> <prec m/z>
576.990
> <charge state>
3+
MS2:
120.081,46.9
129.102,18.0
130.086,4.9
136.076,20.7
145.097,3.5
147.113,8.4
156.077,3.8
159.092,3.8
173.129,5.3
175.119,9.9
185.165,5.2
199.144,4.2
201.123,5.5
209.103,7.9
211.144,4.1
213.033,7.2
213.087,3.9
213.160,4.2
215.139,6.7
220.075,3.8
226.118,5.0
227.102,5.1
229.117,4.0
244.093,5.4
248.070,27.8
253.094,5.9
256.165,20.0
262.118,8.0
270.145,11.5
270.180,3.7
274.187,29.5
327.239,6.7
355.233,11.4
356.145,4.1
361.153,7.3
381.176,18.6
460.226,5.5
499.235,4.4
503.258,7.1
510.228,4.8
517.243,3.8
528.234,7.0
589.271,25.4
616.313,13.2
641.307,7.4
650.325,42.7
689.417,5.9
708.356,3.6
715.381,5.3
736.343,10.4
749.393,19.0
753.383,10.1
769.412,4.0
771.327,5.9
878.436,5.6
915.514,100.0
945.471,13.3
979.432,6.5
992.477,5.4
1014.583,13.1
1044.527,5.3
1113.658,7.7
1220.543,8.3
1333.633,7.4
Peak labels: [(147.113, "y1 +K"), (689.417, "y6"), (915.514, "y8 +PE"), (1014.583, "y9 +V"), (1113.658, "y10 +V"), (248.070, "b2 +SC[Carbamidomethyl]"), (361.153, "b3 +I"), (460.226, "b4 +V"), (517.243, "b5 +G"), (616.313, "b6 +V"), (715.381, "b7 +V"), (129.102, "y1-H2O"), (130.086, "y1-NH3"), (499.235, "b5-H2O"), (220.075, "a2"), (256.165, "internal VGV"), (270.180, "internal IVG"), (355.233, "internal VGVV"), (356.145, "internal PEE"), (528.234, "internal PEETA")]
Best candidate: SC[Carbamidomethyl]IVGVVVPEETALKK 99%
PTMs: carbamidomethylation on C2; Molecular formula: C76H133N19O24S; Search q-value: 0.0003; Source protein: Long-chain-fatty-acid--CoA ligase (NEMVEDRAFT_v1g239941, A7RQC0); Protein's organism: Nematostella vectensis; Measured neutral mass: 1727.948 Da; Residues the ladder does not order: S1-C2, P9-E10, E11-K15

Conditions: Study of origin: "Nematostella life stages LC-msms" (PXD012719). Origin (species): Nematostella vectensis. Protease: trypsin. Mass spectrometer used: Q Exactive. Charge deconvolution was applied to those fragments whose charge was readable.